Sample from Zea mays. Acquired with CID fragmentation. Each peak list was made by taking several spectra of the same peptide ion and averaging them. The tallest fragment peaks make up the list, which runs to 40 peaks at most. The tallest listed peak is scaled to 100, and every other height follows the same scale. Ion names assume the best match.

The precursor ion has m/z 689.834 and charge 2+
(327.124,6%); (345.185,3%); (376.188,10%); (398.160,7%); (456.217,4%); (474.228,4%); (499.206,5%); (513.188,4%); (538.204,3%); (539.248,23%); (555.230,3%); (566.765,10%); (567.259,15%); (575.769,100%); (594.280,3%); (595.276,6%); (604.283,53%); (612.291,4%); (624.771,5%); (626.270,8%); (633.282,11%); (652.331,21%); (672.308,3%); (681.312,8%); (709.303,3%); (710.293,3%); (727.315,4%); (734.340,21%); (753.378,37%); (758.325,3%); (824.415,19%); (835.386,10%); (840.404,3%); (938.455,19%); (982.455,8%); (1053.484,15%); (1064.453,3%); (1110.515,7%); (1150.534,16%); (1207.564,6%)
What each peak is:
  327.124 internal-PDN
  376.188 y3
  398.160 internal-PDNA
  499.206 internal-PDNAT
  538.204 b5-NH3
  539.248 y4
  555.230 b5
  566.765 y10-H2O 2+
  567.259 y10-NH3 2+
  575.769 y10 2+
  612.291 internal-PDNATL
  624.771 y11-NH3 2+
  626.270 b6
  633.282 y11 2+
  652.331 y5
  681.312 prec-NH3 2+
  709.303 b7-H2O
  710.293 b7-NH3
  727.315 b7
  753.378 y6
  824.415 y7
  840.404 b8
  938.455 y8
  1053.484 y9
  1150.534 y10
Best match: LDPDNATLYSNR
Confidence in the match: 0.99
Alternatives: none
Formula: C58H91N17O22; Monoisotopic mass: 1377.6525 Da; Bonds covered: 9 of 11; Order taken from the database: S10-R12